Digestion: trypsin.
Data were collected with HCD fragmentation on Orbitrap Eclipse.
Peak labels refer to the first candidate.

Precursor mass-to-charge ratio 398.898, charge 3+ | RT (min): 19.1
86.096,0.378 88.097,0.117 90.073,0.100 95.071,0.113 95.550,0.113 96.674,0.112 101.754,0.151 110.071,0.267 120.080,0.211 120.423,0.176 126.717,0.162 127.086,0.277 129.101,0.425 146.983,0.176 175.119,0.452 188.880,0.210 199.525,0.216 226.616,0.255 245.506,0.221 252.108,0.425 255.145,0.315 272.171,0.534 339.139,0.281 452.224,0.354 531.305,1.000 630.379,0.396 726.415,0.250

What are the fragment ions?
{"Imm-L/I": 86.10, "Imm-H": 110.07, "y1": 175.12, "b4²⁺": 226.62, "b2": 252.11, "y2-NH3": 255.15, "y2": 272.17, "b3": 339.14, "b4": 452.22, "y4": 531.31, "y5": 630.38}

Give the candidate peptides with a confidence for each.
NHSIIVMKPR
Confidence in the match: 99%
Not ruled out: none

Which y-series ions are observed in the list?
y1, y2, y4 and y5.

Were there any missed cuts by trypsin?
No missed cleavages.